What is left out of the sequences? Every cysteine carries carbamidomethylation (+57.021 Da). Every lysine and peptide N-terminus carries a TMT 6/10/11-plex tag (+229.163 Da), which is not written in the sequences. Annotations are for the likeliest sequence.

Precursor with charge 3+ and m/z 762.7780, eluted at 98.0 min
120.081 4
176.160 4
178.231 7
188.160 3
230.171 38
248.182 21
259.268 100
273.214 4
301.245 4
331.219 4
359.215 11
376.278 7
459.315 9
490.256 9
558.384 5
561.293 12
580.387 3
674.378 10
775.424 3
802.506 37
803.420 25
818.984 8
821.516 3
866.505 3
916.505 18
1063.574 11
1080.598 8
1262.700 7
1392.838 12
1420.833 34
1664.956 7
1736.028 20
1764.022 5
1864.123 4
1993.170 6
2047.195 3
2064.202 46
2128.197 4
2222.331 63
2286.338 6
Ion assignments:
m/z 376.278: y1 +K
m/z 866.505: y5
m/z 359.215: b1 +E
m/z 490.256: b2 +M
m/z 561.293: b3 +A
m/z 674.378: b4 +L
m/z 803.420: b5 +E
m/z 916.505: b6 +L
m/z 1063.574: b7 +F
m/z 1420.833: b8 +K
m/z 1664.956: b10 +PF
m/z 1764.022: b11 +V
m/z 459.315: y2-CH4SO
m/z 558.384: y3-CH4SO
m/z 802.506: y5-CH4SO
m/z 1864.123: y12-CH4SO
m/z 331.219: a1
m/z 775.424: a5
m/z 1392.838: a8
m/z 1736.028: a11
m/z 2286.338: prec
m/z 120.081: F immonium
m/z 230.171: cleaved tag
Sequence: EMALELFKPFVM[Oxidation]K
ID confidence: 99%
PTMs: oxidation on M12
Chemical formula: C99[13C]12H179N18[15N]3O25S2
Precursor mass error: -0.6 ppm
Intensity explained: 50%
Observed mass: 2285.312 Da

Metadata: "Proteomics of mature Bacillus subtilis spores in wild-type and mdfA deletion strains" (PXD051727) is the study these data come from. Organism: Bacillus subtilis PY79. Sample details: strain: PY79; material: mature spores; extract: high pH reversed-phase peptide fraction; fraction: 8. Proteolytic enzyme: trypsin. Note that the instrument was Orbitrap Fusion.